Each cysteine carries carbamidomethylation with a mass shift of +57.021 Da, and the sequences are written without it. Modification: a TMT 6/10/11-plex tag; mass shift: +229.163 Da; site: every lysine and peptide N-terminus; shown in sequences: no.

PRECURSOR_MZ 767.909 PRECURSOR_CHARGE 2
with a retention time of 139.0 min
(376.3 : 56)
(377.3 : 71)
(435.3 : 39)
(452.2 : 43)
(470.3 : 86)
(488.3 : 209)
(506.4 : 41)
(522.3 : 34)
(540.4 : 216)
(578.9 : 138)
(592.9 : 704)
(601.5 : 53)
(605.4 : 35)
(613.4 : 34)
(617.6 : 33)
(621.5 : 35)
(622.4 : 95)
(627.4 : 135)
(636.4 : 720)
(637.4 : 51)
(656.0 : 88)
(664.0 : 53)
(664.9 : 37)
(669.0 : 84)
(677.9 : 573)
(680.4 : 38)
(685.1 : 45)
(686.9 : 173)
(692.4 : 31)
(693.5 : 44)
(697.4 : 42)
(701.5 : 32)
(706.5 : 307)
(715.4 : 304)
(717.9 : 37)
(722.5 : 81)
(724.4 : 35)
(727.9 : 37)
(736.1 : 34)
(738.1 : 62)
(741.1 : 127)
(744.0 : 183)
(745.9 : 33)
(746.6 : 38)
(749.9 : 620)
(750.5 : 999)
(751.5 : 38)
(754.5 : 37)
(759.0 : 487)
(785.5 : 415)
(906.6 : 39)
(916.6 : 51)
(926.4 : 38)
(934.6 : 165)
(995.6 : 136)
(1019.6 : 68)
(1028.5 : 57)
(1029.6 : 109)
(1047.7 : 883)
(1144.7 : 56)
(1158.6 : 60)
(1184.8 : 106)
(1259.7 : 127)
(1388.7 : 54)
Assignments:
- 750.5: b4
- 1047.7: b7
- 636.4: b9²⁺
- 592.9: b8²⁺
- 759.0: prec-H2O²⁺
- 785.5: y8
- 715.4: b11²⁺
- 540.4: b2
- 488.3: y5
- 686.9: b10²⁺
- 934.6: b6
- 995.6: y10
- 627.4: b9-H2O²⁺
- 1029.6: b7-H2O
- 1184.8: b8
- 470.3: y5-H2O
- 722.5: a4
- 377.3: b1
- 1019.6: a7
- 1158.6: y11
- 601.5: y6
- 637.4: b3
- 916.6: b6-H2O
- 906.6: a6
- 751.5: b4 iso1
- 522.3: b2-H2O
Match: FYPIPSLHSTGS
Chance of being right: 0.99
Calculated mass: 1533.8030 Da; Share of listed intensity explained: 65%; Bond coverage: 10 of 11; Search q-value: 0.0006; Source protein: STE20-like serine/threonine-protein kinase (SLK, Q9H2G2); Residues: 1224-1235; Species: Homo sapiens; Neutral mass: 1533.803 Da

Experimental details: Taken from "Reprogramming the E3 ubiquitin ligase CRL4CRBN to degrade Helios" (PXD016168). The material is from Homo sapiens. Digestion was done with trypsin. Data were collected with CID fragmentation on Orbitrap Fusion Lumos. Fragments were measured at unit resolution, so match them within 0.5 m/z.